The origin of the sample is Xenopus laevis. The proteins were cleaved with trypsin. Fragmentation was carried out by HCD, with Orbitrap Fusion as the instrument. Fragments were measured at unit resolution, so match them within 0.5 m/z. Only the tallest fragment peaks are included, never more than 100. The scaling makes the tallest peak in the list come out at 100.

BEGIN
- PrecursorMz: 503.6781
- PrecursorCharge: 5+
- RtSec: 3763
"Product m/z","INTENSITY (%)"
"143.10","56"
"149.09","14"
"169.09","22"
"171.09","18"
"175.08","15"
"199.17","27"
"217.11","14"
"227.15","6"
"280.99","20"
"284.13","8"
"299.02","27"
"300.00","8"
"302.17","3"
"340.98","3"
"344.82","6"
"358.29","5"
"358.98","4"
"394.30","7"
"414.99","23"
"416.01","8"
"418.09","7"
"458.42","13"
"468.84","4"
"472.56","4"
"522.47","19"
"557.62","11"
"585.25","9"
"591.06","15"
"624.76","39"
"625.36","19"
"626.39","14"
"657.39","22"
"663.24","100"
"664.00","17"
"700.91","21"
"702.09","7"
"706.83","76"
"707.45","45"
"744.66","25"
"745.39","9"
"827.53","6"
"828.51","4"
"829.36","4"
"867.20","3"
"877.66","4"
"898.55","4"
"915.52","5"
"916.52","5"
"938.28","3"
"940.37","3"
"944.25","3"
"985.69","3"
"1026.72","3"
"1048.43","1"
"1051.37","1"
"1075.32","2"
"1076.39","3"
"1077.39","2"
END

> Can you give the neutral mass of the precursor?
(m/z − 1.00728) × 5 = 2513.354 Da.

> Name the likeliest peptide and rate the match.
GLLLMDTTFRDAHQSLLATRVR
Match confidence: near certain, 99%

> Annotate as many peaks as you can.
143.10 [a2]; 171.09 [b2]; 175.08 [y1]; 199.17 [b4^2]; 284.13 [b3]; 358.29 [y6^2]; 414.99 [y7^2]; 418.09 [y11^3]; 458.42 [y8^2]; 522.47 [y9^2]; 585.25 [y5-17 or y15-18^3]; 591.06 [y10^2 or y15^3]; 624.76 [y16^3]; 625.36 [b6-18]; 663.24 [y17^3]; 706.83 [y18^3]; 744.66 [y19^3 or b7]; 898.55 [y8-17]; 915.52 [y8]

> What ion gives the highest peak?
Peak m/z 663.24 -> y17^3: the last 17 residues (DTTFRDAHQSLLATRVR), charge 3+.

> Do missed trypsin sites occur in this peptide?
The peptide has 2, after R10 and R20.